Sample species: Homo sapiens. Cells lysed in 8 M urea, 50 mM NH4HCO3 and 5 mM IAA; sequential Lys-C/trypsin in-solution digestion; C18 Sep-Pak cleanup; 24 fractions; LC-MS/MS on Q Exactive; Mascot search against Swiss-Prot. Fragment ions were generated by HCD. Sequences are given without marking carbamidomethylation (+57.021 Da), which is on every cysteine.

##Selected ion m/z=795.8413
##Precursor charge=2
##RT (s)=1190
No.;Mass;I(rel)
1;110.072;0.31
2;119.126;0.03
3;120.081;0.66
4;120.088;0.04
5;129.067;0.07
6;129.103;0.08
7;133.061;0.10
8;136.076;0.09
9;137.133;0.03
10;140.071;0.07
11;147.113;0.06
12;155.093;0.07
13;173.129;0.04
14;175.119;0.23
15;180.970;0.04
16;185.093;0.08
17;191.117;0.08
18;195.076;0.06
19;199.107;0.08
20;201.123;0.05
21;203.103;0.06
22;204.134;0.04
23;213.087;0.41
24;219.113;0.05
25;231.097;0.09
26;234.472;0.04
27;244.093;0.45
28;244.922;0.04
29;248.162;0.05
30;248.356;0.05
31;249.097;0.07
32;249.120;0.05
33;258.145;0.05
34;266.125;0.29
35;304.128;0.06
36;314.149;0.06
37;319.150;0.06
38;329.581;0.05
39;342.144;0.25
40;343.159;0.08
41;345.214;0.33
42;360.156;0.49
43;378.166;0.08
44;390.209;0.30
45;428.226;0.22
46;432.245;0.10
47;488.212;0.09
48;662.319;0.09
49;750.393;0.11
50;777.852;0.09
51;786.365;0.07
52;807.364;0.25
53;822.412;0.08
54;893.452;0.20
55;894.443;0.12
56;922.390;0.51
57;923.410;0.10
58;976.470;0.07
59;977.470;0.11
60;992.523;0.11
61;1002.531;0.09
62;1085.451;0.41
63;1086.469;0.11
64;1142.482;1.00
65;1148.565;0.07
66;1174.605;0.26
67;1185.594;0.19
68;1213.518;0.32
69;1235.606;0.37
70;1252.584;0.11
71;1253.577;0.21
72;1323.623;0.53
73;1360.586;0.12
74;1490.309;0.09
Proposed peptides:
- ETFAGYDCTNSPTK (firm, 99%)
Molecular formula: C67H99N17O26S; Calculated monoisotopic mass: 1589.6668 Da; From protein: Rho guanine nucleotide exchange factor 18 (ARHGEF18, Q6ZSZ5); Residues: 911-924; Species: Homo sapiens; Observed mass: 1589.668 Da; Order not shown by the fragments: E1-T2, C8-N10
Ion assignments: 120.081 -> immonium F | 129.067 -> int(AG) | 129.103 -> y1-18 | 136.076 -> immonium Y | 147.113 -> y1 | 185.093 -> int(SP) | 191.117 -> int(FA-28) | 199.107 -> int(PT) | 203.103 -> a2 | 213.087 -> b2-18 | 219.113 -> int(FA) | 231.097 -> b2 | 248.162 -> y2 | 345.214 -> y3 | 360.156 -> b3-18 | 378.166 -> b3 | 432.245 -> y4 | 488.212 -> b5-18 | 807.364 -> y7 | 922.390 -> y8 | 1085.451 -> y9 | 1142.482 -> y10 | 1213.518 -> y11 | 1360.586 -> y12